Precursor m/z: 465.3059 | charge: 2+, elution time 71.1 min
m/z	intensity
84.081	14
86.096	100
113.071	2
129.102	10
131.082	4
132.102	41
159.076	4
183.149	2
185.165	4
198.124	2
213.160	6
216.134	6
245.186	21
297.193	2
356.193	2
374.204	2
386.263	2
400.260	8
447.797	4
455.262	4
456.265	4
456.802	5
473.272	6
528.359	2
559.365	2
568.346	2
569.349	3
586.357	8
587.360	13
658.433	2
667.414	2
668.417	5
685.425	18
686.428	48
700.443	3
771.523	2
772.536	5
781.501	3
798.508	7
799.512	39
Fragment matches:
* 132.102 = y1 +L
* 245.186 = y2 +L
* 159.076 = b2 +GT
* 374.204 = b4 +SK
* 473.272 = b5 +V
* 586.357 = b6 +L
* 685.425 = b7 +V
* 798.508 = b8 +L
* 356.193 = b4-18
* 455.262 = b5-18
* 568.346 = b6-18
* 667.414 = b7-18
* 131.082 = a2
* 185.165 = int(VL-28)
* 198.124 = int(SK-18)
* 213.160 = int(VL)
* 216.134 = int(SK)
* 84.081 = K-17 immonium
* 86.096 = L/I immonium
Candidate peptides:
1. GTSKVLVLL (confident, 99%)
Monoisotopic mass: 928.5957 Da | Precursor mass error: +1.6 ppm | Backbone bonds with an ion: 6 of 8 | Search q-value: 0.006 | From protein: GMP synthase [glutamine-hydrolyzing] (GMPS, P49915) | Protein positions: 235-243 | Residues whose order the peaks leave open: G1-T2, S3-K4

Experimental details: Material from Homo sapiens was analysed. Conditions of this sample: run type: fraction series; strain: SK-N-MC expressing HLA-A*02:01; material: cells; health: Ewing sarcoma; treatment: interferon gamma; dose: 100 IU/mL; time: 24 h; extract: HLA class I peptides (bb7.2 immunoprecipitation); fraction: 7. Prep note: protease digestion skipped. Fragmentation by HCD; spectra measured on Orbitrap Fusion.